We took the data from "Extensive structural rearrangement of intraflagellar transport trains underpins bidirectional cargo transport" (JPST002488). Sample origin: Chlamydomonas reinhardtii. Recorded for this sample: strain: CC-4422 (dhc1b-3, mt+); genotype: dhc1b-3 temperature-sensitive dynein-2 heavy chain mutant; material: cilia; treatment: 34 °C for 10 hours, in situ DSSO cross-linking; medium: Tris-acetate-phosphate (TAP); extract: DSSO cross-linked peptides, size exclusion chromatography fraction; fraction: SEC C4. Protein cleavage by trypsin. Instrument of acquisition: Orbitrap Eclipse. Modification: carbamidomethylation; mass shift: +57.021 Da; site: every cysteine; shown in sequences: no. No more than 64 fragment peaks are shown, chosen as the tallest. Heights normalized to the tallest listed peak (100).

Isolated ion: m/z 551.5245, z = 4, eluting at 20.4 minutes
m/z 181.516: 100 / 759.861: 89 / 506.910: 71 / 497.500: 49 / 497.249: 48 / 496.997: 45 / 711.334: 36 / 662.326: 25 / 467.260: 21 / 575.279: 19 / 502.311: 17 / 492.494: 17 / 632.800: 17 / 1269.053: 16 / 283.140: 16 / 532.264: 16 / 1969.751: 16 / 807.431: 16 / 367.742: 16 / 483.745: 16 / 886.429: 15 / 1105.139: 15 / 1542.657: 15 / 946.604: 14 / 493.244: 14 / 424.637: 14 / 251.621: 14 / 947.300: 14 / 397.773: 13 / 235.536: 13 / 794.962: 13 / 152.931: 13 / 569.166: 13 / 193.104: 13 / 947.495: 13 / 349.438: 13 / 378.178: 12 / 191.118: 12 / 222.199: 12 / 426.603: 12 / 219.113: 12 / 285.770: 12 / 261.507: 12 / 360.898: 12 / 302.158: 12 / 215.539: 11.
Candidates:
#1 FAPNAALPSANSDSDKDAGAKR [90%]
Mods: none
Theoretical neutral mass: 2202.0665 Da
Precursor error: +1.1 ppm
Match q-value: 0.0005
Source protein: Ion transport domain-containing protein (CHLRE_07g334300v5, A0A2K3DK55)
Residues: 1438-1459
Taxon: Chlamydomonas reinhardtii
Neutral mass: 2202.069 Da
Residues whose order the peaks leave open: F1-A2, P3-L7, S9-N11, S12-D13, S14-D17, A18-R22
Peak annotations: y15(2+) at 759.861, y15(3+) at 506.910, y20(4+) 13C2 at 497.500, y20(4+) 13C at 497.249, y20(4+) at 496.997, y14(2+) at 711.334, y20(3+) at 662.326, int PNAAL at 467.260, y11(2+) at 575.279, y5 at 502.311, int APN at 283.140, y9 at 947.495, a2 at 191.118, b2 at 219.113